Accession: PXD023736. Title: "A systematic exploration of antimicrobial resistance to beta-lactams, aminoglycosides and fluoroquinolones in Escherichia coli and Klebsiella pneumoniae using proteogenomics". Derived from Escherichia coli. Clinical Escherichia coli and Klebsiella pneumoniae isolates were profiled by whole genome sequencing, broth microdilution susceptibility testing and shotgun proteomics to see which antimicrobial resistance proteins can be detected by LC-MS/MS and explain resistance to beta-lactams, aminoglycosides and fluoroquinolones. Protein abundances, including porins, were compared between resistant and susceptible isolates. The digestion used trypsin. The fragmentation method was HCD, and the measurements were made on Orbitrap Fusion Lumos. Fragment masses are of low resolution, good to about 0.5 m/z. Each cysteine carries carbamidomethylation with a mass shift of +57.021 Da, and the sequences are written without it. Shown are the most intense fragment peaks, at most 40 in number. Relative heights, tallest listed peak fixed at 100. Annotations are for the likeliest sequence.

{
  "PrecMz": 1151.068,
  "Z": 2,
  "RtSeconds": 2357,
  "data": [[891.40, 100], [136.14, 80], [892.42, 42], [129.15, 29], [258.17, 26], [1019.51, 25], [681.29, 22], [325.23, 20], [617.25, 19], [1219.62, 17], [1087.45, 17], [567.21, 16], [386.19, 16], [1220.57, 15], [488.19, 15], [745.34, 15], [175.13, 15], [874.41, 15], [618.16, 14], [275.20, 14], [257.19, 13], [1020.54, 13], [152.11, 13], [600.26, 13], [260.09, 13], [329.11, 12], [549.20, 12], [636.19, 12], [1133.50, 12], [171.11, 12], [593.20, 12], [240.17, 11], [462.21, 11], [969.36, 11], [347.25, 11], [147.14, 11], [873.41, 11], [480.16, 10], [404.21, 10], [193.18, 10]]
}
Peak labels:
y1	147.14
y2	275.20
y3	404.21
y4	567.21
y5	681.29
y7	891.40
y8	1019.51
y10	1219.62
b2	171.11
b6	593.20
b10	969.36
y1-H2O	129.15
y2-H2O	257.19
y2-NH3	258.17
y3-H2O	386.19
y4-H2O	549.20
y7-H2O	873.41
y7-NH3	874.41
imm. Y	136.14
y7 M+1	892.42
y8 M+1	1020.54
y10 M+1	1220.57
Call: IGYSGDSSSDISLKPLNYEQK (0.99)
Mods: none; Elemental formula: C100H157N25O37; Cleavages seen: 11 of 20; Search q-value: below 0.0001; From protein: Protein YdgA (ydgA, P77804); Taxon: Escherichia coli; Measured neutral mass: 2300.121 Da; Stretches of unproven order: I1-G2, Y3-D6, S7-D10, S12-L13, P15-L16